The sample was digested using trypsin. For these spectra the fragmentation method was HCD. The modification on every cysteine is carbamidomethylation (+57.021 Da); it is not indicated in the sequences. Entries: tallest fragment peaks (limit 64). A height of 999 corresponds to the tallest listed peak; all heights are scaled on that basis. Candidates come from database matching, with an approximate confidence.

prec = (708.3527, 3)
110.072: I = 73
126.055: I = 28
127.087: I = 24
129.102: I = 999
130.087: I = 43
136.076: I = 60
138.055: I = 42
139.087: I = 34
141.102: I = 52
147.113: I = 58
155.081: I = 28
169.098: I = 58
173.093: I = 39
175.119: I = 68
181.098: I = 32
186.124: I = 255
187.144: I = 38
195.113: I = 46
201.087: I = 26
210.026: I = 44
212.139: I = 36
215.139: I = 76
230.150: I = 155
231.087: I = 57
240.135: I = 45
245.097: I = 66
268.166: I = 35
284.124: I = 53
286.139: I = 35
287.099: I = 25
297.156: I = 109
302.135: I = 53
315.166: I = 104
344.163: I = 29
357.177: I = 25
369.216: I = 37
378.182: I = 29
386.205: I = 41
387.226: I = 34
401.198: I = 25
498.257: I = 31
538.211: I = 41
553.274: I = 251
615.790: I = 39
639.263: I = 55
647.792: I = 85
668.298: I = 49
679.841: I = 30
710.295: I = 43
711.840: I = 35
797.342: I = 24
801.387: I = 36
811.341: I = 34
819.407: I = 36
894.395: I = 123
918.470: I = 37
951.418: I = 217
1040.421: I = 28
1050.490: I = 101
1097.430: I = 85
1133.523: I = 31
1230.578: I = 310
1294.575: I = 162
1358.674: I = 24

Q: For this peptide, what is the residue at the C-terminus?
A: Arginine, written R.

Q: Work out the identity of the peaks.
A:
175.119: y1 +R
553.274: y5
668.298: y6 +D
797.342: y7 +E
894.395: y8 +P
951.418: y9 +G
1050.490: y10 +V
1294.575: y12 +PM[Oxidation]
647.792: y12^2
711.840: y13^2 +K
186.124: b2 +GK
315.166: b3 +E
386.205: b4 +A
1133.523: y11-CH4SO
1230.578: y12-CH4SO
615.790: y12-CH4SO^2
1358.674: y13-CH4SO
679.841: y13-CH4SO^2
169.098: b2-NH3
297.156: b3-H2O
284.124: int(GPE)
302.135: int(EAT)
344.163: int(PM[Oxidation]V)
387.226: int(ATLT)
136.076: imm Y

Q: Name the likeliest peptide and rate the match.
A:
#1 GKEATLTKPM[Oxidation]VGPEDAGSYR, 99%

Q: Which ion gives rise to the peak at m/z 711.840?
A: m/z 711.840 = y13^2; the last 13 residues (KPMVGPEDAGSYR), charge 2+.

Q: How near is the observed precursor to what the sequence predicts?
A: Theoretical m/z = 708.3528, thus error = -0.1 ppm.

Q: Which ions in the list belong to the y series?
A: y1, y5, y6, y7, y8, y9, y10, y12 and y13.